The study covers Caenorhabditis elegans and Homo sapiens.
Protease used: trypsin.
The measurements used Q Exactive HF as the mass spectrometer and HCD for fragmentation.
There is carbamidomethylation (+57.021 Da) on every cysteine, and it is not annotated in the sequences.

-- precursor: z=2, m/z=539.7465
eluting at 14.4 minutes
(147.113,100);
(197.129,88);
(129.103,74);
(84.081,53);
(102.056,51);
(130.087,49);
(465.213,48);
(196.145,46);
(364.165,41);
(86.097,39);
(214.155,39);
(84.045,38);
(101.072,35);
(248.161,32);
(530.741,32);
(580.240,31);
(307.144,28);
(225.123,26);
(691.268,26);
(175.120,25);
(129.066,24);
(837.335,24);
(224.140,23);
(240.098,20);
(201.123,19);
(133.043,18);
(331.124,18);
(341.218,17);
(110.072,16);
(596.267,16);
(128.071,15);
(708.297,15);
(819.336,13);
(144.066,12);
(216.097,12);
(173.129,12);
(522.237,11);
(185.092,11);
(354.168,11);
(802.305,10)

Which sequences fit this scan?
QLEQDTGCK 0.99

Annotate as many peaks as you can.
{"immonium E-18": 84.05, "immonium K-17": 84.08, "immonium L/I": 86.10, "a1": 101.07, "immonium E": 102.06, "y1-18": 129.10, "y1-17": 130.09, "immonium C(cam)": 133.04, "y1": 147.11, "a2": 214.16, "b2-18": 224.14, "b2-17": 225.12, "y2": 307.14, "b3-17": 354.17, "y3": 364.17, "y4": 465.21, "parent-18(2+)": 530.74, "y5": 580.24, "b5-18": 596.27, "y6-17": 691.27, "y6": 708.30, "y7-18": 819.34, "y7": 837.34}

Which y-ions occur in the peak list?
y1, y2, y3, y4, y5, y6 and y7.

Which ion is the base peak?
m/z 147.113 = y1; the last residue (K), charge 1+.

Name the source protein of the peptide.
Female germline-specific tumor suppressor gld-1 (gld-1, Q17339, Caenorhabditis elegans), residues 235 to 243.